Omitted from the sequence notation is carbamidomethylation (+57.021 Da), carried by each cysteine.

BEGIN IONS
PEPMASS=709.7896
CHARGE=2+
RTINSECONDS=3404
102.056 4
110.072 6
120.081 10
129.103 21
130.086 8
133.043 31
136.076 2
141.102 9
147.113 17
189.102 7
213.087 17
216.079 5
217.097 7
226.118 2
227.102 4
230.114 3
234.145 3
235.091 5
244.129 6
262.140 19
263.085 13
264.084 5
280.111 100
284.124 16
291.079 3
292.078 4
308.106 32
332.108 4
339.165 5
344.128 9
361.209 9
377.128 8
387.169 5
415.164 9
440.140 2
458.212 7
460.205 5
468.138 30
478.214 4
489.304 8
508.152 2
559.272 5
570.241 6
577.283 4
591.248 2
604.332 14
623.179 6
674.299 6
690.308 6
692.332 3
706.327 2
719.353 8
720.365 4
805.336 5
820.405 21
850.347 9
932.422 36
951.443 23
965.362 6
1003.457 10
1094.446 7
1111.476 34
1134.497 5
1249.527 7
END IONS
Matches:
1. CFCMTDDKVDK, firm
Mods: only the fixed ones
Calculated monoisotopic mass: 1417.5676 Da
Precursor error: -2.1 ppm
Share of listed intensity explained: 61%
Cleavages seen: 9 of 10
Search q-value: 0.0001
Measured neutral mass: 1417.565 Da
Assigned peaks:
147.113  y1
262.140  y2
361.209  y3
489.304  y4
604.332  y5
719.353  y6
820.405  y7
951.443  y8
1111.476  y9
308.106  b2
468.138  b3
129.103  y1-18
130.086  y1-17
244.129  y2-18
1094.446  y9-17
133.043  a1
280.111  a2
440.140  a3
264.084  int CM-28
292.078  int CM
332.108  int TDD
460.205  int TDDK
508.152  int CMTD
120.081  immonium F

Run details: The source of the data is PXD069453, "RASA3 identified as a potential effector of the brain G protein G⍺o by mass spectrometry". Source species: Mus musculus. The sample: material: whole brain lysate immunoprecipitate; treatment: anti-Gαo IP, GTPγS; dose: 100 µM nucleotide; extract: gel plug in-gel tryptic digest. Digestion of the proteins employed trypsin. Recorded on Q Exactive Plus.